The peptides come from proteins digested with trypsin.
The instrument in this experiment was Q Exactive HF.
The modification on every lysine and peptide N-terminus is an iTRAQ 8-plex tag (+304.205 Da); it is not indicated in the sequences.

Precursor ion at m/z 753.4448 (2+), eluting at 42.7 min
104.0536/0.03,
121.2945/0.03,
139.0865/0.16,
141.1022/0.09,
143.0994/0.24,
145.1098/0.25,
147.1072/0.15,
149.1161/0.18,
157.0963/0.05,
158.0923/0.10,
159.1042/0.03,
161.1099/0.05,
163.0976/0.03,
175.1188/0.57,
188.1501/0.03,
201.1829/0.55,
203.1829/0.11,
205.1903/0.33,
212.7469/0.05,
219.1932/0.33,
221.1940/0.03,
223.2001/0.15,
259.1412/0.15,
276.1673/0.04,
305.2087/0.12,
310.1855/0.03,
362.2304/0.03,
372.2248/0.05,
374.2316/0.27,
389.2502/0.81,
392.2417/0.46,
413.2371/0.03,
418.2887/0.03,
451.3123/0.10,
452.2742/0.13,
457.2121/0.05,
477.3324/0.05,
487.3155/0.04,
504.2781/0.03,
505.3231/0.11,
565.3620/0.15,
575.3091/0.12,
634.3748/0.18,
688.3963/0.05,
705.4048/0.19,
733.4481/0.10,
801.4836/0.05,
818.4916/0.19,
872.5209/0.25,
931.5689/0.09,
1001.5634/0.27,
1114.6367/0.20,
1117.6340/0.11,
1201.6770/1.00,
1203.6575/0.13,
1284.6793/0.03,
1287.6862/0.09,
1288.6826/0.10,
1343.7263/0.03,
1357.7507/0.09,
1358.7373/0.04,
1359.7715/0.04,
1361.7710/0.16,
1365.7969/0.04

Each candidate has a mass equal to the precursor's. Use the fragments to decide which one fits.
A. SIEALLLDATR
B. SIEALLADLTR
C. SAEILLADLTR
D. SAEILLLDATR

Answer: B (SIEALLADLTR). Matches among the b and y ions: 14 for A, 17 for B, 13 for C and 10 for D.

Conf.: 0.99
Assigned peaks: y1+ +R at 175.1188 | y2+ +T at 276.1673 | y3+ +L at 389.2502 | y4+ +D at 504.2781 | y5+ +A at 575.3091 | y6+ +L at 688.3963 | y7+ +L at 801.4836 | y8+ +A at 872.5209 | y9+ +E at 1001.5634 | y10+ +I at 1114.6367 | b1+ +S at 392.2417 | b2+ +I at 505.3231 | b3+ +E at 634.3748 | b4+ +A at 705.4048 | b5+ +L at 818.4916 | b6+ +L at 931.5689 | b8+ +AD at 1117.6340 | y1-NH3+ at 158.0923 | y2-NH3+ at 259.1412 | y3-NH3+ at 372.2248 | b2-H2O+ at 487.3155 | a2+ at 477.3324 | internal LLAD at 413.2371